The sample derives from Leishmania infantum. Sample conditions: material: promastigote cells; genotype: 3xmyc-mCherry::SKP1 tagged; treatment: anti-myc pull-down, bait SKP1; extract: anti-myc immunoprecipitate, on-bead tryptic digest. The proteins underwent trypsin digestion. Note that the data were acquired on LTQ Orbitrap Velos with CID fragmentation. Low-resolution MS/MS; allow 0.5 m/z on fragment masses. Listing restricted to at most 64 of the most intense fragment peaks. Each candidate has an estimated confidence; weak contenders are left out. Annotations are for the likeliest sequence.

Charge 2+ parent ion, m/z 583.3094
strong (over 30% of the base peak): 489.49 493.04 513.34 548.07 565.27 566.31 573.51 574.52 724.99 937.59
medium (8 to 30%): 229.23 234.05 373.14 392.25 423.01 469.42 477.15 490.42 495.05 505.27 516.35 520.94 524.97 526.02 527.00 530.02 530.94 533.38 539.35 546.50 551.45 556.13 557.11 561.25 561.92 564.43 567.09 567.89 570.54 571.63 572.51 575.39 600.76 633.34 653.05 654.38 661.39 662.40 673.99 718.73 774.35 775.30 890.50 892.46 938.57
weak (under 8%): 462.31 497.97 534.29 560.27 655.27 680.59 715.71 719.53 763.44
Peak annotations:
ion	m/z
y8	937.59
y8 M+1	938.57
y6	661.39
y7	774.35
y5	533.38
b2	229.23
y2	234.05
y8++	469.42
b3	392.25
b4	505.27
y6 M+1	662.40
b5	633.34
y5-NH3	516.35
y4	462.31
y5 M+1	534.29
Putative peptide: VEYIQADISK
Confidence: almost certain
PTMs: none
Formula: C52H84N12O18
Calculated mass: 1164.6027 Da
Precursor error: +1.4 ppm
Matched intensity: 22%
Backbone bonds with an ion: 6 of 9
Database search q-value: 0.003
Protein: Short_chain_dehydrogenase-like_protein (LINF_360042700, A0A6L0XTL6)
Protein positions: 85-94
Taxon: Leishmania infantum
Neutral mass: 1164.604 Da
Order taken from the database: V1-E2, D7-I8, S9-K10